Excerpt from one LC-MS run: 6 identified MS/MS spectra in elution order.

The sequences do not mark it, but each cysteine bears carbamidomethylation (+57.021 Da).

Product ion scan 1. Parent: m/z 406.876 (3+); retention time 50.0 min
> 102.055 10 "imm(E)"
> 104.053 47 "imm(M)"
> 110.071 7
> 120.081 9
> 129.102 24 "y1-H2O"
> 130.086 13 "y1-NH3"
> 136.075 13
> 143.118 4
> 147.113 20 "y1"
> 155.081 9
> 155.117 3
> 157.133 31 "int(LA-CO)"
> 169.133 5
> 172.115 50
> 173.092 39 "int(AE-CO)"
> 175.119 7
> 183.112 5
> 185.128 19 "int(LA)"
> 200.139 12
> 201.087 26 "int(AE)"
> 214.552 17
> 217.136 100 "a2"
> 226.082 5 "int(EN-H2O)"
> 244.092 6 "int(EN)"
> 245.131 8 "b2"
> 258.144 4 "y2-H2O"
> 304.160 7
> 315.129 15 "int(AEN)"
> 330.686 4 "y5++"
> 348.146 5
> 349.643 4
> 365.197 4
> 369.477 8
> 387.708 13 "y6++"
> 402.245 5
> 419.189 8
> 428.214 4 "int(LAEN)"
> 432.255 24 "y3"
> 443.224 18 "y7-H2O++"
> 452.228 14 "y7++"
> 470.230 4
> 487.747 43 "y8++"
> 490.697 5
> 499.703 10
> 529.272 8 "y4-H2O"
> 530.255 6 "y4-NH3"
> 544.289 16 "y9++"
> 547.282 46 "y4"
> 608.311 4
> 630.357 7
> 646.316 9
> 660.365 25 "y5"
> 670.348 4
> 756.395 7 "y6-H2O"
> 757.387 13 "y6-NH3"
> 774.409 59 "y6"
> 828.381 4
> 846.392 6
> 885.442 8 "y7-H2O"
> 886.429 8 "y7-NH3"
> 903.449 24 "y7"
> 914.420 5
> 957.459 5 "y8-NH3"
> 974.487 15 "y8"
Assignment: MLAENIDREK [99%]
Mods: none; Intensity explained: 75%; Order not shown by the fragments: R8-E9

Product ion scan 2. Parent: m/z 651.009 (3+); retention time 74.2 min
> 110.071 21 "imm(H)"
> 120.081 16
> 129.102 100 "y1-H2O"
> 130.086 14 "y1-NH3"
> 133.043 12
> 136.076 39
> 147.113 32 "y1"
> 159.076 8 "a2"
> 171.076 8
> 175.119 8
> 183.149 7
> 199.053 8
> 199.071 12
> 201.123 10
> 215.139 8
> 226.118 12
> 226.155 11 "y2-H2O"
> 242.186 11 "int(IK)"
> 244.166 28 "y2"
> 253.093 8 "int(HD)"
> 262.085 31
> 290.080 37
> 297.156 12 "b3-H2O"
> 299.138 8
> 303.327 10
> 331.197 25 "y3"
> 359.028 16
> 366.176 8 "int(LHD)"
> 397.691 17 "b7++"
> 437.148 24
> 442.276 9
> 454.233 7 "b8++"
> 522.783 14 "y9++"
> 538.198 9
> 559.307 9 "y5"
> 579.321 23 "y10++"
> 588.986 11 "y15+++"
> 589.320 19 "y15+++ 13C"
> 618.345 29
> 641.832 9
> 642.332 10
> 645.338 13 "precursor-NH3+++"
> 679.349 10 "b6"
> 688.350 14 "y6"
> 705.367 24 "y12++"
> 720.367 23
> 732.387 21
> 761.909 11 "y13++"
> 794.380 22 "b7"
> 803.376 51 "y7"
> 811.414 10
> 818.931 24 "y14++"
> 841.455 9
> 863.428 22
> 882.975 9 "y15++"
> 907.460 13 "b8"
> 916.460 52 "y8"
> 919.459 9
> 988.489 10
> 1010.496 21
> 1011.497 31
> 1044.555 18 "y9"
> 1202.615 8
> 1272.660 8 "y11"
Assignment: ADKNLHDIKIDELDSPK [99%]
Mods: none; Intensity explained: 57%; Order not shown by the fragments: A1-D2, L13-D14

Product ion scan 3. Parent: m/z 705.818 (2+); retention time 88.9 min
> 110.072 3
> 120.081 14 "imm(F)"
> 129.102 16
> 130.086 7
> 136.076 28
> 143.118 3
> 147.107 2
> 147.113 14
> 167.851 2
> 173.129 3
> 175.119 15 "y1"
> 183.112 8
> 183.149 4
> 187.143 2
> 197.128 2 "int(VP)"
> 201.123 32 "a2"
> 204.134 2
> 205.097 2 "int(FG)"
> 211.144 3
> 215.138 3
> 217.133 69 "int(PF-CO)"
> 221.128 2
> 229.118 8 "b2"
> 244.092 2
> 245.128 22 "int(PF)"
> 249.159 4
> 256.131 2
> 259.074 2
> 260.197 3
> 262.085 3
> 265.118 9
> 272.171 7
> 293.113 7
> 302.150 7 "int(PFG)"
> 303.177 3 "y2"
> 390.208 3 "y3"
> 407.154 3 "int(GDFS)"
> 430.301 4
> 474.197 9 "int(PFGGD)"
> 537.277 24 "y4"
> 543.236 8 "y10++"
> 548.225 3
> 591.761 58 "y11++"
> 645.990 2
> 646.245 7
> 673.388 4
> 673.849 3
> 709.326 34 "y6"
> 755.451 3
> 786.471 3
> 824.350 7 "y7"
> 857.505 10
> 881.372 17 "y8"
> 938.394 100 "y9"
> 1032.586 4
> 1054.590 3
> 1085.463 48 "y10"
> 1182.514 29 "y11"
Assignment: EVPFGGDGDFSQR [99%]
Mods: none; Intensity explained: 73%; Order not shown by the fragments: E1-V2, G8-D9

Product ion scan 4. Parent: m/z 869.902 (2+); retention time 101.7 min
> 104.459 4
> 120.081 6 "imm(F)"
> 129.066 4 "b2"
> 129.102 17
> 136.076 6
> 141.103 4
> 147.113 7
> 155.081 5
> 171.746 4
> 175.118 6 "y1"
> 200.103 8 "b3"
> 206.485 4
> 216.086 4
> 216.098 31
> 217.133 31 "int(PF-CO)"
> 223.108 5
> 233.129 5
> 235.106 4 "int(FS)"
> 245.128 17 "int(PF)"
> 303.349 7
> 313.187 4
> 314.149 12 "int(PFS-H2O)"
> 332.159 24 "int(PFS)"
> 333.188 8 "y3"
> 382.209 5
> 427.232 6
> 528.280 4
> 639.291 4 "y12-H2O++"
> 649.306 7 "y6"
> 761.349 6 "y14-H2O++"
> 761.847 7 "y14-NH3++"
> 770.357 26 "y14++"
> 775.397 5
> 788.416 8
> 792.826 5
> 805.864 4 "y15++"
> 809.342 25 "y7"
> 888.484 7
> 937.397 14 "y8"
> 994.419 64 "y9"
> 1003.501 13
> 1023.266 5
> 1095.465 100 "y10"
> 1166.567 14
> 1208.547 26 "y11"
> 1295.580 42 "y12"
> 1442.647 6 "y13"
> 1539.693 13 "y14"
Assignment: GAAPFSITGQCNAMGTR [99%]
Mods: only the fixed ones; Intensity explained: 72%; Order not shown by the fragments: G1-A2, N12-M14, G15-T16

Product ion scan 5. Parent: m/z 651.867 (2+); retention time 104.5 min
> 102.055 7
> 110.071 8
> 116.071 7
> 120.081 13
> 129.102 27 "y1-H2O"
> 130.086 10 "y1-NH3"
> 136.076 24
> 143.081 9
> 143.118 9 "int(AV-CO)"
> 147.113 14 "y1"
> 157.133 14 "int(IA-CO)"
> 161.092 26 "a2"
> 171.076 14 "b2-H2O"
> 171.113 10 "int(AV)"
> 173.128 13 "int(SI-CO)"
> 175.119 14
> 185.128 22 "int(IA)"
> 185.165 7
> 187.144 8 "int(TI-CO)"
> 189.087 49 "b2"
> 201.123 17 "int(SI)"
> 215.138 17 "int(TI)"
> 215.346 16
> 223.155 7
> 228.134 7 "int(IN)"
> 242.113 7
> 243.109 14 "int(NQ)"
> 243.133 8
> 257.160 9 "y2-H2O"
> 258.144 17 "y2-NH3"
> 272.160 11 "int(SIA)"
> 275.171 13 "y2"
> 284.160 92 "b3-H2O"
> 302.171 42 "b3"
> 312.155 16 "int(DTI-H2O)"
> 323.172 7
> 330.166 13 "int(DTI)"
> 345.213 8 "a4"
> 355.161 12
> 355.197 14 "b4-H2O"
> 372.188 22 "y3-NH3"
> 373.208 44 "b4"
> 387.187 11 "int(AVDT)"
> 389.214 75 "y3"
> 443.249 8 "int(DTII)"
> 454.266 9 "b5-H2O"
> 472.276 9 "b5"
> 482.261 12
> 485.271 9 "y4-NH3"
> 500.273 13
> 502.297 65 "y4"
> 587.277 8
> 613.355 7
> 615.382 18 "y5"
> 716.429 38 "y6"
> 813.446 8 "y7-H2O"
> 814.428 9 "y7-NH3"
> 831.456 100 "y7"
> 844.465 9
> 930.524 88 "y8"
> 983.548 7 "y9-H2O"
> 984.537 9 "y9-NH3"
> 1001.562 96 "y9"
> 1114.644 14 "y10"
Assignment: TSIAVDTIINQK [99%]
Mods: none; Intensity explained: 86%; Order not shown by the fragments: T1-S2

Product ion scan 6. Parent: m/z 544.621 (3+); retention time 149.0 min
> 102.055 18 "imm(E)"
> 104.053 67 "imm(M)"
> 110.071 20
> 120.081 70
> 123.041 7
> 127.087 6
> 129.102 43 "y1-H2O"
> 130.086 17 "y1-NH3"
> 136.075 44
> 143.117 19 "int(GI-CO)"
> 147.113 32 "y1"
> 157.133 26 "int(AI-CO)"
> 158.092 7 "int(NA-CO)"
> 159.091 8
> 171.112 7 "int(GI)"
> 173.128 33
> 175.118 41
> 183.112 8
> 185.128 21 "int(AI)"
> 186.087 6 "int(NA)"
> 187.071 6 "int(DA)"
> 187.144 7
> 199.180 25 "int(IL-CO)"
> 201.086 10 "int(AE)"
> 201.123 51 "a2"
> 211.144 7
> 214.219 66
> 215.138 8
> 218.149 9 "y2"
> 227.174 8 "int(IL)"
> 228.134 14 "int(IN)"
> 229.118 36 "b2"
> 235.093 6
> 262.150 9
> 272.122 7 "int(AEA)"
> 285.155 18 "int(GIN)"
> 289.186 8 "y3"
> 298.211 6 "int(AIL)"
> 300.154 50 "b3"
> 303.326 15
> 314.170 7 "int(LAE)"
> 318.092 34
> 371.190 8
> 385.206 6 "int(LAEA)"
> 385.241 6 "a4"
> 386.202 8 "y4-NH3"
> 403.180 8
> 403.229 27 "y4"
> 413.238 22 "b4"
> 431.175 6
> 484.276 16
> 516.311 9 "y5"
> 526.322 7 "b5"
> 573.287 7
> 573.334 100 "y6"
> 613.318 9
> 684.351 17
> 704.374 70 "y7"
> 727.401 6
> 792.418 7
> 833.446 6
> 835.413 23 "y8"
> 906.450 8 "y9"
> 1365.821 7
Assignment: LDAILAEAMMGINAAK [99%]
Mods: none; Intensity explained: 62%; Order not shown by the fragments: L1-D2, A6-E7

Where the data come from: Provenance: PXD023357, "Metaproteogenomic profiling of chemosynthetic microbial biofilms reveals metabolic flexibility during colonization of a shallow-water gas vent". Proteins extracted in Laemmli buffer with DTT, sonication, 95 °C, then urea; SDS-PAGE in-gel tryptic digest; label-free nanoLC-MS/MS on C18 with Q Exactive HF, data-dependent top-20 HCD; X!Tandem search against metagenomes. Sample details: organism: microbial mat metagenome (Epsilon- and Gammaproteobacteria); material: filamentous microbial biofilm; setting: shallow-water marine gas vent, about 3 m depth; extract: total protein, Laemmli buffer and urea, in-gel trypsin digest; method: label-free nanoLC-MS/MS, C18, Q Exactive HF, data-dependent acquisition. Digest: trypsin.